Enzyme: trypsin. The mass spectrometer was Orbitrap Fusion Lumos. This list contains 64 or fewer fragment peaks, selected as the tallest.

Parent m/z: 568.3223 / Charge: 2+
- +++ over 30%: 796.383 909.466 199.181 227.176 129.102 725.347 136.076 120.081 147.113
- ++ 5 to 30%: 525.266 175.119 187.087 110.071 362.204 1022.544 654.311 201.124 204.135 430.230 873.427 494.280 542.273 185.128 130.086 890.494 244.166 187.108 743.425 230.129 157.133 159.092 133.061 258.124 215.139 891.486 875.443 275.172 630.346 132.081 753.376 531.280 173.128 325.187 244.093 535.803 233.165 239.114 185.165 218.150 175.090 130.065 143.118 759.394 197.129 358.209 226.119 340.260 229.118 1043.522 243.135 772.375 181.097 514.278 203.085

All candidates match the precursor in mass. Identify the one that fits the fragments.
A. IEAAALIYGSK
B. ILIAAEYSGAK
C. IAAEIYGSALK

B; ILIAAEYSGAK.

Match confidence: secure, 99%
Peak identities: {"147.113": "y1", "218.150": "y2", "275.172": "y3", "362.204": "y4", "525.266": "y5", "654.311": "y6", "725.347": "y7", "796.383": "y8", "909.466": "y9", "1022.544": "y10", "227.176": "b2", "340.260": "b3", "129.102": "y1-H2O", "130.086": "y1-NH3", "201.124": "y2-NH3", "199.181": "a2", "157.133": "int IA-CO", "185.128": "int IA", "136.076": "imm. Y"}